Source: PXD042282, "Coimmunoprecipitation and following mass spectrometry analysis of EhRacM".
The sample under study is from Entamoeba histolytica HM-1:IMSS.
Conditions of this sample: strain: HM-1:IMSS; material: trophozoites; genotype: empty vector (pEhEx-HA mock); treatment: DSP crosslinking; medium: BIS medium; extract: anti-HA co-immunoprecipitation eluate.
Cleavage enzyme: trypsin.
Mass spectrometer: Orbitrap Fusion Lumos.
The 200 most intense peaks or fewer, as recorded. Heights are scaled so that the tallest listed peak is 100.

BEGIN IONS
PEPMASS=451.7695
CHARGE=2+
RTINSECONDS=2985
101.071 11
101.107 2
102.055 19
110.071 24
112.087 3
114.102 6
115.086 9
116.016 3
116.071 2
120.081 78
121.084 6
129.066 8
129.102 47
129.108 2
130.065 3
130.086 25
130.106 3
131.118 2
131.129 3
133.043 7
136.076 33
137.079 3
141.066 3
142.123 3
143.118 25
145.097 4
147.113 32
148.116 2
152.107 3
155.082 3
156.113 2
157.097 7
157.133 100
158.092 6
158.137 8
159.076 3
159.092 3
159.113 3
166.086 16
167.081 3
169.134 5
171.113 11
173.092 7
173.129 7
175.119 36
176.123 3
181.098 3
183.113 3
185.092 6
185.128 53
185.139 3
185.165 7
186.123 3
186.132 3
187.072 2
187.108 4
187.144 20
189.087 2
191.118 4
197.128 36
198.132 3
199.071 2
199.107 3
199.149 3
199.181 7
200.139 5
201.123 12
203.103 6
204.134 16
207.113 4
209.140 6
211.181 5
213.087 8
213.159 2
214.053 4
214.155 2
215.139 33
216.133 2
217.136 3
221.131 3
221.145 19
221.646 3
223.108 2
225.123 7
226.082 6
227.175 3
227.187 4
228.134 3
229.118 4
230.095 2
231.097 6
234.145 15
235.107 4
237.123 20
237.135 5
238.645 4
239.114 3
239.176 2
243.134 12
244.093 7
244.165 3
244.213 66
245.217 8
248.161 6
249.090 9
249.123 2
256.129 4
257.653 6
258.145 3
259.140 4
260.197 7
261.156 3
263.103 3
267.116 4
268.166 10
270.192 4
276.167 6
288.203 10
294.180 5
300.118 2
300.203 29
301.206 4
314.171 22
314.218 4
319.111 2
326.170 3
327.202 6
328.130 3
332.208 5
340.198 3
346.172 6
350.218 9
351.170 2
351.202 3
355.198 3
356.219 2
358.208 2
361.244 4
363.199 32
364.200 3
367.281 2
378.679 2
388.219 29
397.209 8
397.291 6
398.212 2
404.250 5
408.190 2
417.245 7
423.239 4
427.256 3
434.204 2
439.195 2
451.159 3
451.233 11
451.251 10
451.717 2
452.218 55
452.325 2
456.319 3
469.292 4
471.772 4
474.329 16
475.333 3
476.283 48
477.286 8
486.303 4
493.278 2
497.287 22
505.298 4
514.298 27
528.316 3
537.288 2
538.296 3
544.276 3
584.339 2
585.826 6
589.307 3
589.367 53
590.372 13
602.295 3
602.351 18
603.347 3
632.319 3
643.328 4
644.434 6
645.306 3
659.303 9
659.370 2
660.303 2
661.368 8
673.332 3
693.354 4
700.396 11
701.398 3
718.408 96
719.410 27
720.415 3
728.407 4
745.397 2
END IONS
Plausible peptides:
- ALEIISTR - 99%
Modified residues: none; Calculated monoisotopic mass: 901.5233 Da; Precursor error: +1.3 ppm; Backbone bonds with an ion: 6 of 7; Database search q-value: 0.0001
Explained peaks: 157.133 = a(2)+ | 718.408 = y(6)+ | 589.367 = y(5)+ | 185.128 = b(2)+ | 476.283 = y(4)+ | 175.119 = y(1)+ | 363.199 = y(3)+ | 719.410 = y(6)+ iso1 | 314.171 = b(3)+ | 102.055 = immonium E | 590.372 = y(5)+ iso1 | 700.396 = y(6)-H2O+ | 158.137 = a(2)+ iso1 | 477.286 = y(4)+ iso1 | 346.172 = y(3)-NH3+ | 158.092 = y(1)-NH3+ | 276.167 = y(2)+ | 259.140 = y(2)-NH3+ | 238.645 = y(4)++ | 112.087 = immonium R-NH3 | 427.256 = b(4)+ | 176.123 = y(1)+ iso1 | 701.398 = y(6)-H2O+ iso1 | 720.415 = y(6)+ iso2 | 364.200 = y(3)+ iso1 | 356.219 = internal-LEI